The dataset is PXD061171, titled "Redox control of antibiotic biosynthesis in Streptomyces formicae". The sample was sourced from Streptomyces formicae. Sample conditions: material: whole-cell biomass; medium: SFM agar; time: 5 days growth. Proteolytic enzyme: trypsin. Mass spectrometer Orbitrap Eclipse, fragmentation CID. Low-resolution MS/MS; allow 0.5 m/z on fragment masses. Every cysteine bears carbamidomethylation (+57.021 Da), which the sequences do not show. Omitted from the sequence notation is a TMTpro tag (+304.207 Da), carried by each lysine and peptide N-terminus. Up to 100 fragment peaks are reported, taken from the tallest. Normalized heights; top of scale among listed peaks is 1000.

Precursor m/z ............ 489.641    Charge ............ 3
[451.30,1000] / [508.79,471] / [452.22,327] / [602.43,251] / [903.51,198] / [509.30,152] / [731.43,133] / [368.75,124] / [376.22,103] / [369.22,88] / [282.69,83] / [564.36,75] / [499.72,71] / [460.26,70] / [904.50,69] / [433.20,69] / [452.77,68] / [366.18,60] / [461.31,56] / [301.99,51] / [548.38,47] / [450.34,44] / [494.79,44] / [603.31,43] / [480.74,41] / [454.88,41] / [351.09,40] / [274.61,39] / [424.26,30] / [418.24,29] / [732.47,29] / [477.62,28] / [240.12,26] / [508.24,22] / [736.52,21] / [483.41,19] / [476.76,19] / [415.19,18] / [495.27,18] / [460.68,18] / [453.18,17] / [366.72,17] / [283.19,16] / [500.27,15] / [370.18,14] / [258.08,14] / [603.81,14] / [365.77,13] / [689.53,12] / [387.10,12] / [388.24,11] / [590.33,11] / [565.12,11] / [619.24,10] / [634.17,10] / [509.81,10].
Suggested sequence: ALLEDGIK
Match confidence: very high, 99%
PTMs: only the fixed ones | Formula: C54[13C]14H117N11[15N]4O19 | Calculated monoisotopic mass: 1465.9001 Da | Matched intensity: 64% | Cleavages seen: 5 of 7 | Protein match: S-adenosylmethionine synthase (metK, A0A291Q450) | Precursor neutral mass: 1465.901 Da
Ions assigned: y2 2+ 282.69 | b4 2+ 366.18 | y4 2+ 368.75 | b1 376.22 | y1 451.30 | y6-H2O 2+ 480.74 | b7-H2O 2+ 499.72 | b7 2+ 508.79 | y2 564.36 | b3 602.43 | b3 M+1 603.31 | b4 731.43 | b4 M+1 732.47 | y4 736.52 | b6 903.51 | b6 M+1 904.50